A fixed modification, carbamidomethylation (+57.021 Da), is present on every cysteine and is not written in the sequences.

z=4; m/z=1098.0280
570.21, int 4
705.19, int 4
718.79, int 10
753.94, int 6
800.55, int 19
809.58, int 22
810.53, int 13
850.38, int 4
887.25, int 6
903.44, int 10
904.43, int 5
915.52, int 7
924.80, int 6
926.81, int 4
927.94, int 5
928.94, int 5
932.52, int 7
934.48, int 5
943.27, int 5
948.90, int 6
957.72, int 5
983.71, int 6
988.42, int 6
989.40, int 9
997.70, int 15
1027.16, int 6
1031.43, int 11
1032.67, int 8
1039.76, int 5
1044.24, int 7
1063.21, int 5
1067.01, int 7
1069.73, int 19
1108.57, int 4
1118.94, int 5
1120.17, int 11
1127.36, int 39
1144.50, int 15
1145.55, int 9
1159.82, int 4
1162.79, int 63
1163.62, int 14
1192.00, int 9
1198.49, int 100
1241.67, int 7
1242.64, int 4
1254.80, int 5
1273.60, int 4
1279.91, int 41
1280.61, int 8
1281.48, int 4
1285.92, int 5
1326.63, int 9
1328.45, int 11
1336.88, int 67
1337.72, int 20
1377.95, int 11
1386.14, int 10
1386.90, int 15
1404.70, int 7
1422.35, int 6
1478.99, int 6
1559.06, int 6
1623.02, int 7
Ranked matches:
1) QALVEFEDVLGACNAVNYAADNQIYIAGHPAFVNYSTSQK at M+1	30%
2) QALVEFEDVLGACNAVNYAADNQIYIAGHPAFVN[Deamidated]YSTSQK	15%
3) QALVEFEDVLGACNAVNYAADN[Deamidated]QIYIAGHPAFVNYSTSQK	10%
4) QALVEFEDVLGACNAVNYAADNQIYIAGHPAFVNYSTSQ[Deamidated]K	10%
Precursor neutral mass: 4388.083 Da (M+1 peak)
Peak identities (first sequence): y13^2 (718.79), y14^2 (753.94), b8 (932.52), b18^2 (997.70), b9 (1031.43), y19^2 (1069.73), y31^3 (1120.17), y20^2 (1127.36), y10 or b10 (1144.50), y21^2 (1162.79), y22^2 (1198.49), y11 (1241.67), y11+i (1242.64), y23^2 (1279.91), y36^3 (1326.63), y24^2 (1336.88), y25^2 (1386.14), y27^2 (1478.99)

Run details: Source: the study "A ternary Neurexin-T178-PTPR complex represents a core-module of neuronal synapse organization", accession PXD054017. The study covers Mus musculus and Rattus norvegicus. Conditions of this sample: material: brain membrane fraction; treatment: affinity purification with anti-GBRG2; method: Orbitrap Elite, CID top10. Enzyme: trypsin. The fragment scans are low resolution (about ±0.5 m/z).